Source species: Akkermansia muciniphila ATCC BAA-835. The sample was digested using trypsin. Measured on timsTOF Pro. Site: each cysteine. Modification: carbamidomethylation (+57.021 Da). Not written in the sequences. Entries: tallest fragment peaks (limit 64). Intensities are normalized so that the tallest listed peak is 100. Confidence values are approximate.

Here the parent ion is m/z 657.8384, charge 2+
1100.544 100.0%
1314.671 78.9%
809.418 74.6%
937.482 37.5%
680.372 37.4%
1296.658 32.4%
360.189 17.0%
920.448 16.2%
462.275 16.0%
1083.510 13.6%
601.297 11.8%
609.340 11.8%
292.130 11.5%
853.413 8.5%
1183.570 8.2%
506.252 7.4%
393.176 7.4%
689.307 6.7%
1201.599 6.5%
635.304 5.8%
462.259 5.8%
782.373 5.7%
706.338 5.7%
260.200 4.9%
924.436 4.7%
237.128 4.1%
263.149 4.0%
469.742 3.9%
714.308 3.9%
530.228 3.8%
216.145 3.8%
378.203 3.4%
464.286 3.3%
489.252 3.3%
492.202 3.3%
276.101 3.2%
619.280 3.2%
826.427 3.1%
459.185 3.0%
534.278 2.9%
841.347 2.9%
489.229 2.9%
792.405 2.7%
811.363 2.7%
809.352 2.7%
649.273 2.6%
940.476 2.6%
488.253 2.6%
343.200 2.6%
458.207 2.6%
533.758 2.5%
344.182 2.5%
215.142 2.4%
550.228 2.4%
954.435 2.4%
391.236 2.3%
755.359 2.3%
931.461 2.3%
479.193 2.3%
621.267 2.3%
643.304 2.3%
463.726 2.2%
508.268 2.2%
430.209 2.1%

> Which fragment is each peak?
260.200 (y2) | 391.236 (y3) | 462.275 (y4) | 609.340 (y5) | 680.372 (y6) | 809.418 (y7) | 937.482 (y8) | 1100.544 (y9) | 1201.599 (y10) | 601.297 (y10(2+)) | 215.142 (b2) | 378.203 (b3) | 506.252 (b4) | 635.304 (b5) | 706.338 (b6) | 853.413 (b7) | 924.436 (b8) | 792.405 (y7-NH3) | 920.448 (y8-NH3) | 1083.510 (y9-NH3) | 1183.570 (y10-H2O) | 360.189 (b3-H2O) | 488.253 (b4-H2O) | 489.229 (b4-NH3) | 689.307 (b6-NH3) | 1314.671 (parent) | 292.130 (int YQ) | 393.176 (int TYQ)

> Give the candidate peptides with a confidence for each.
* LTYQEAFAMLK - confident